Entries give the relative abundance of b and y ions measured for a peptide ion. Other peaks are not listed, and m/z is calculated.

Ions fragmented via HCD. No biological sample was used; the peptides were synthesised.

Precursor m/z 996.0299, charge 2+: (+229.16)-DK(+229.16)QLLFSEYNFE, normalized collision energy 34
-----
148.060; 9 "y1"
295.129; 42 "y2"
345.197; 35 "b1"
409.172; 4 "y3"
572.235; 2 "y4"
602.379; 67 "b6^2"
645.895; 49 "b7^2"
702.455; 5 "b2"
710.416; 100 "b8^2"
791.948; 29 "b9^2"
830.514; 11 "b3"
848.969; 45 "b10^2"
922.503; 6 "b11^2"
943.598; 15 "b4"
1056.682; 16 "b5"
1203.750; 8 "b6"
1290.782; 2 "b7"
-----

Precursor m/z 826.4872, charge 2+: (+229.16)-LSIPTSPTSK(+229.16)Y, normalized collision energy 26
-----
343.254; 13 "b1"
430.286; 18 "b2"
539.339; 2 "y2"
543.370; 65 "b3"
555.306; 2 "y8^2"
611.848; 1 "y9^2"
626.371; 2 "y3"
735.950; 17 "b10^2"
741.471; 5 "b5"
824.472; 18 "y5"
828.503; 10 "b6"
911.504; 7 "y6"
1012.551; 3 "y7"
1026.603; 1 "b8"
1109.604; 100 "y8"
1113.635; 1 "b9"
1222.688; 7 "y9"
1309.720; 17 "y10"
-----

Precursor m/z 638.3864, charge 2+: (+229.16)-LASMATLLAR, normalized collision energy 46
-----
175.119; 100 "y1"
246.156; 12 "y2"
343.254; 41 "b1"
359.240; 8 "y3"
414.291; 27 "b2"
472.324; 8 "y4"
501.323; 42 "b3"
573.372; 6 "y5"
632.364; 49 "b4"
644.409; 7 "y6"
703.401; 62 "b5"
804.449; 50 "b6"
862.482; 8 "y8"
917.533; 7 "b7"
933.519; 17 "y9"
-----

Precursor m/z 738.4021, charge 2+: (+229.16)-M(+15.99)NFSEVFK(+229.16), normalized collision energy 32
-----
376.276; 90 "y1"
377.206; 21 "b1"
491.249; 13 "b2"
523.344; 100 "y2"
622.413; 62 "y3"
638.317; 13 "b3"
751.455; 37 "y4"
838.487; 71 "y5"
854.392; 25 "b5"
953.460; 19 "b6"
985.556; 32 "y6"
1099.599; 72 "y7"
-----

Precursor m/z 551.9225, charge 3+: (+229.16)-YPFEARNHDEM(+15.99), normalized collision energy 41
-----
166.053; 31 "y1"
393.234; 100 "b1"
490.286; 6 "b2"
497.271; 31 "b6^2"
554.293; 59 "b7^2"
622.822; 20 "b8^2"
637.355; 26 "b3"
680.336; 26 "b9^2"
766.397; 27 "b4"
837.434; 7 "b5"
1107.578; 2 "b7"
-----

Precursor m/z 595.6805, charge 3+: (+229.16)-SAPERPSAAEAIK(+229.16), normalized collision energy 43
-----
317.202; 41 "b1"
376.276; 100 "y1"
385.722; 22 "b5^2"
388.239; 89 "b2"
489.360; 35 "y2"
560.397; 46 "y3"
613.322; 52 "b10^2"
614.335; 43 "b4"
648.841; 29 "b11^2"
689.440; 27 "y4"
699.401; 11 "y11^2"
705.383; 9 "b12^2"
760.477; 22 "y5"
770.436; 7 "b5"
831.514; 7 "y6"
918.546; 6 "y7"
1015.599; 27 "y8"
1225.637; 16 "b10"
-----